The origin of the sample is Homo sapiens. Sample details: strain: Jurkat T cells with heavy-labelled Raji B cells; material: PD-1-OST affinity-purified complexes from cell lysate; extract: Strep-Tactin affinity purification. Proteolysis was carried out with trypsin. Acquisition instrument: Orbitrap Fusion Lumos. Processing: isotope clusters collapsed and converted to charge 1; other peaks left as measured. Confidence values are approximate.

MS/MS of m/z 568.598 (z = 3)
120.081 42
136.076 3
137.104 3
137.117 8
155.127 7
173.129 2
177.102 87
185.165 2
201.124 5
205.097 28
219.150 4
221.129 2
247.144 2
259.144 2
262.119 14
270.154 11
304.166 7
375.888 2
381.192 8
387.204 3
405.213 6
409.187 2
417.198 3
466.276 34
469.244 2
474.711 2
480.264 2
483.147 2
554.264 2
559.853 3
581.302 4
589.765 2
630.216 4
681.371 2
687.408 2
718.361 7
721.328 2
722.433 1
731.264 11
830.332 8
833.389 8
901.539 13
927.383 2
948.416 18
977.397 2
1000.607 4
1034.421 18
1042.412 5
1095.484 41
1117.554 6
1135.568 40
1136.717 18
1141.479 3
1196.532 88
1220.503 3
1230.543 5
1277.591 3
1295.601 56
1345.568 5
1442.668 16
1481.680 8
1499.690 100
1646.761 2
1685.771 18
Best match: GFGFVTFESEDIVEK
Confidence in the match: moderate
Other candidates: none
Peak identities:
- y13, 1499.690
- y10, 1196.532
- a2, 177.102
- y11, 1295.601
- imm F, 120.081
- y9, 1095.484
- b2, 205.097
- y8, 948.416
- y12, 1442.668
- b3, 262.119
- y13-H2O, 1481.680
- y11-H2O, 1277.591
- y10-H2O 2+, 589.765
- b4, 409.187
- y14, 1646.761
- y8 2+, 474.711